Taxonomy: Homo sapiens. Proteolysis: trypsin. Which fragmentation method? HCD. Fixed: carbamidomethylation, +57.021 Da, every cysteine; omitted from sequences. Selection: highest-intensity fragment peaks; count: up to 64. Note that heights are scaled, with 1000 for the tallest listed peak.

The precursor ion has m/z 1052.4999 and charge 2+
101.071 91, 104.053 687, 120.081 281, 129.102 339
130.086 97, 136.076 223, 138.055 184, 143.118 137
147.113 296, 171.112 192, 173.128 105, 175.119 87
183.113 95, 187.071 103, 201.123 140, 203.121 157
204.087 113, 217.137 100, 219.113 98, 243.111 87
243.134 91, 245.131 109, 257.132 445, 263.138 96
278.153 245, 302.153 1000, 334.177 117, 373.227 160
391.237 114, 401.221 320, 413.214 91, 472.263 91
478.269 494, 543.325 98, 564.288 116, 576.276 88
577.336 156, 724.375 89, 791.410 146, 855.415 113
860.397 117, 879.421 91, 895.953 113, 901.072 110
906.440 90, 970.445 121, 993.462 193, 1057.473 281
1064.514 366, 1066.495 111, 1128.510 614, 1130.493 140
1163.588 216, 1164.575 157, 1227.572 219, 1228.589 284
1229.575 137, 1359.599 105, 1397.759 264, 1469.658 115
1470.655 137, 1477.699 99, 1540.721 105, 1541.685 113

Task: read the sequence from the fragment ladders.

The neutral mass of the precursor (m/z 1052.4999, 2+) is 2102.985 Da.

y ladder, starting at 19.018 for water plus a proton, read from the C-terminus:
y1 147.113: +128.095 = K
y2 278.153: +131.040 = M
y3 391.237: +113.084 = L/I
y4 478.269: +87.032 = S
y5 577.336: +99.067 = V
y6 724.375: +147.039 = M(+15.99)
y7 855.415: +131.040 = M
y8 970.445: +115.030 = D
y9 1057.473: +87.028 = S
y10 1128.510: +71.037 = A
y11 1227.572: +99.062 = V
y ion 1540.721: +313.149 = a stretch that the mass alone does not identify
Intact peptide (MH+) less the final y ion: 563.27 = a stretch that the mass alone does not identify

Starting from a proton (1.007), the b series reads from the N-terminus:
b2 171.112: +170.105 = a gap consistent with A + V, or G + L/I
b3 302.153: +131.041 = M
b4 401.221: +99.068 = V
b5 564.288: +163.067 = Y

The steps fix <gap 170.105>MVY<gap 313.149>VASDMM[Oxidation]VSLMK, where a mass stands for residues that they leave open. Any L could be I.

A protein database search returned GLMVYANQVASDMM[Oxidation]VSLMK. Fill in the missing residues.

170.105 Da is GL, whose residues add up to 170.106.
313.149 Da is ANQ, whose residues add up to 313.139.
Calculated mass 2102.987 Da; observed 2102.985 Da.

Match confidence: 0.95
Lower-ranked matches: GLMVYANQVASDM[Oxidation]MVSLMK (prob. 0.05)
Matched peaks (best match): 147.113 [y1], 278.153 [y2], 391.237 [y3], 478.269 [y4], 577.336 [y5], 724.375 [y6], 855.415 [y7], 970.445 [y8], 1057.473 [y9], 1128.510 [y10], 1227.572 [y11], 1540.721 [y14], 171.112 [b2], 302.153 [b3], 401.221 [b4], 564.288 [b5], 129.102 [y1-18], 130.086 [y1-17], 373.227 [y3-18], 791.410 [y7-64], 906.440 [y8-64], 1064.514 [y10-64], 1163.588 [y11-64], 860.397 [b8-17], 143.118 [a2], 173.128 [int. SL-28], 183.113 [int. SL-18], 201.123 [int. SL], 217.137 [int. LM-28], 243.111 [int. NQ], 245.131 [int. LM], 263.138 [int. VY], 334.177 [int. VYA], 413.214 [int. ANQV], 101.071 [Q immonium], 104.053 [M immonium], 136.076 [Y immonium]